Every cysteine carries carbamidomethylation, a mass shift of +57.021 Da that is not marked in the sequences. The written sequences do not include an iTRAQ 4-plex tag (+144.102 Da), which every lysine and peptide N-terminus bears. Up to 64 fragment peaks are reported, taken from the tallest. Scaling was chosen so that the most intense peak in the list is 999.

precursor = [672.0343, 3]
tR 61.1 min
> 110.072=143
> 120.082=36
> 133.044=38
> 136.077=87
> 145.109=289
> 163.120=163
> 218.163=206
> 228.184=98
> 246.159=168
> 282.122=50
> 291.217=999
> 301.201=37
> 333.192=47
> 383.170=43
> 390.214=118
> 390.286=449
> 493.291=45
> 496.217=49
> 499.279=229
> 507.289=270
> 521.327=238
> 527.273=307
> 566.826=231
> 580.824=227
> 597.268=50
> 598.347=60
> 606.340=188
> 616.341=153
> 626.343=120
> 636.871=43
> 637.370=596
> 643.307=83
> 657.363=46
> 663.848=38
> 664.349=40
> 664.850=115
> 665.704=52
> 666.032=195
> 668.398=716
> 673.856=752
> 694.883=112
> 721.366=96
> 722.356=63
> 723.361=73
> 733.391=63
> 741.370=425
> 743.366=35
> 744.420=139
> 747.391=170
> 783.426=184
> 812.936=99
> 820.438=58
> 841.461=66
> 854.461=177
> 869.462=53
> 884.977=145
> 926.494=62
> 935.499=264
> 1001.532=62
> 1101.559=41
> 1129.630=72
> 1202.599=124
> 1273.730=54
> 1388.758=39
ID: TSGHVDKFADFMVK
Match probability: 0.99
Modifications: only the fixed ones | Chemical formula: C83[13C]9H144N21[15N]3O24S | Calculated mass: 2013.0719 Da | Precursor mass error: +4.5 ppm | Share of listed intensity explained: 79% | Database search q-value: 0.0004 | Source protein: Glycine--tRNA ligase (GARS1, P41250) | Protein positions: 191-204 | Observed mass: 2013.081 Da | Order not shown by the fragments: none
Annotation:
* 110.072 = immonium H
* 120.082 = immonium F
* 145.109 = cleaved tag
* 218.163 = a1
* 246.159 = b1
* 282.122 = internal SGH
* 291.217 = y1
* 333.192 = b2
* 390.214 = b3
* 390.286 = y2
* 499.279 = a4
* 507.289 = b7 2+
* 521.327 = y3
* 527.273 = b4
* 580.824 = b8 2+
* 598.347 = a5
* 606.340 = internal DKFA
* 616.341 = b9 2+
* 626.343 = b5
* 637.370 = y8 2+
* 664.850 = b10-H2O 2+
* 666.032 = p-H2O 3+
* 668.398 = y4
* 673.856 = b10 2+
* 694.883 = y9 2+
* 723.361 = b6-H2O
* 741.370 = b6
* 744.420 = y10 2+
* 747.391 = b11 2+
* 783.426 = y5
* 841.461 = y12 2+
* 854.461 = y6
* 884.977 = y13 2+
* 1001.532 = y7
* 1273.730 = y8
* 1388.758 = y9

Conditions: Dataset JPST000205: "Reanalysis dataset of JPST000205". The sample originates from Homo sapiens. Sample details: strain: HCT116; material: cells; health: colorectal cancer; itraq mix: metastatic clone (116, 117) vs non-metastatic parent clone (114, 115). Digestion: trypsin. MS/MS acquired on LTQ Orbitrap Velos.